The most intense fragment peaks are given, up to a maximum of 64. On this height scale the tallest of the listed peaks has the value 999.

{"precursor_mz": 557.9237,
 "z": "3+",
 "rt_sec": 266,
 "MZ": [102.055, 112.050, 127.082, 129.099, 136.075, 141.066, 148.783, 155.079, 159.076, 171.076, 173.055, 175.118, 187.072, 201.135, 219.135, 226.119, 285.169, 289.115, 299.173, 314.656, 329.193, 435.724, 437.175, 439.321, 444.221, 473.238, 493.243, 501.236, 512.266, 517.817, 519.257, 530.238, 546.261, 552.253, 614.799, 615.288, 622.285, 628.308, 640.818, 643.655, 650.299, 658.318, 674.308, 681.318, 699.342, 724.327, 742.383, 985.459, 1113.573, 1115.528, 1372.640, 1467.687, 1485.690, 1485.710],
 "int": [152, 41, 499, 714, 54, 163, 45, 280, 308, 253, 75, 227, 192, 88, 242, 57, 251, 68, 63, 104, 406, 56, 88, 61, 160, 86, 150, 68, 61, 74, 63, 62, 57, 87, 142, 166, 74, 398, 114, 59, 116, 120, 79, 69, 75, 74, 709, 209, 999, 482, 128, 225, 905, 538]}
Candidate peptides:
* GEP[Oxidation]GSSGVDGAP[Oxidation]GKDGPR - 75%
* anything else - 25%
Neutral mass: 1670.749 Da
Identified fragments: 102.055 E immonium, 159.076 a(2)+, 175.118 y(1)+, 187.072 b(2)+, 289.115 internal GSSG, 299.173 internal P[Oxidation]GK, 329.193 y(3)+, 435.724 y(9)++, 444.221 y(4)+, 493.243 y(10)++, 552.253 precursor-NH3+++, 614.799 y(13)++, 658.318 y(14)++, 742.383 y(7)+, 985.459 y(10)+, 1372.640 y(15)+, 1467.687 y(16)-H2O+, 1485.690 y(16)+

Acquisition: Enzyme used for proteolysis: trypsin.